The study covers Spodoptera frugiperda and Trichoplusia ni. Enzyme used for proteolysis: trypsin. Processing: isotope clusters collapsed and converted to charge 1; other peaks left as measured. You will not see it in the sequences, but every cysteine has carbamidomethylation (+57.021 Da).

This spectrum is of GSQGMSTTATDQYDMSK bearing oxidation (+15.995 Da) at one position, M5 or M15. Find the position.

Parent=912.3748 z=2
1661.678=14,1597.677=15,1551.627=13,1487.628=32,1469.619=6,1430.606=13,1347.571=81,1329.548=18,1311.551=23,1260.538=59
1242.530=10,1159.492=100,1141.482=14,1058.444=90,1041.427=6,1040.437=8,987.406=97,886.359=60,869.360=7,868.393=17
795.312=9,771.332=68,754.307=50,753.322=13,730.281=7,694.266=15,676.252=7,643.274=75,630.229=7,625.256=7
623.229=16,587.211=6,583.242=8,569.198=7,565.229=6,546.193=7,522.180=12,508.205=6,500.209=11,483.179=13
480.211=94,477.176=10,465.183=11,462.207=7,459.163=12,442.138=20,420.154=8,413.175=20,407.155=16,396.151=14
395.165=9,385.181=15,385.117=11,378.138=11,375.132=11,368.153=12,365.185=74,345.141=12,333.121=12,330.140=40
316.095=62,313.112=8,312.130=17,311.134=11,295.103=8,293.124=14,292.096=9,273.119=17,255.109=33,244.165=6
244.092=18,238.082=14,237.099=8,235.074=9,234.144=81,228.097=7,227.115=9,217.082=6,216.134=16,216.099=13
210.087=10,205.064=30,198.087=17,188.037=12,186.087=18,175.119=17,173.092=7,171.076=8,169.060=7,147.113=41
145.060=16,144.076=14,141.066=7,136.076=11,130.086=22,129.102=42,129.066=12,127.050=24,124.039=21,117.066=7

M5 accounts for y4 at 480.211, y8 at 987.406 and y10 at 1159.492, which M15 cannot do. The modified site is M5, giving GSQGM[+15.9949]STTATDQYDMSK.

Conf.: 99%
Peaks accounted for: a2 117.066 | b2-H2O 127.050 | y1-H2O 129.102 | y1-NH3 130.086 | immonium Y 136.076 | b2 145.060 | y1 147.113 | int. TA 173.092 | int. QG 186.087 | int. SQ-H2O 198.087 | int. GM[+15.9949] 205.064 | int. SQ 216.099 | y2-H2O 216.134 | int. TD 217.082 | y2 234.144 | int. M[+15.9949]S 235.074 | int. DQ 244.092 | b3-H2O 255.109 | b3 273.119 | int. GM[+15.9949]S 292.096 | b4-H2O 312.130 | b4-NH3 313.112 | b4 330.140 | int. QGM[+15.9949] 333.121 | int. TDQ 345.141 | y3 365.185 | int. DQY 407.155 | b5-CH4SO 413.175 | int. SQGM[+15.9949] 420.154 | b5-H2O 459.163 | b5 477.176 | y4 480.211 | b6-CH4SO 500.209 | int. TDQY 508.205 | int. DQYD 522.180 | b6-H2O 546.193 | y5 643.274 | y6-H2O 753.322 | y6-NH3 754.307 | y6 771.332 | y7 886.359 | y8 987.406 | y9-H2O 1040.437 | y9 1058.444 | y10-H2O 1141.482 | y10 1159.492 | y11-H2O 1242.530 | y11 1260.538 | y12-H2O 1329.548 | y12 1347.571 | y13-CH4SO 1430.606 | y14-CH4SO 1487.628 | y14 1551.627 | y15-H2O 1661.678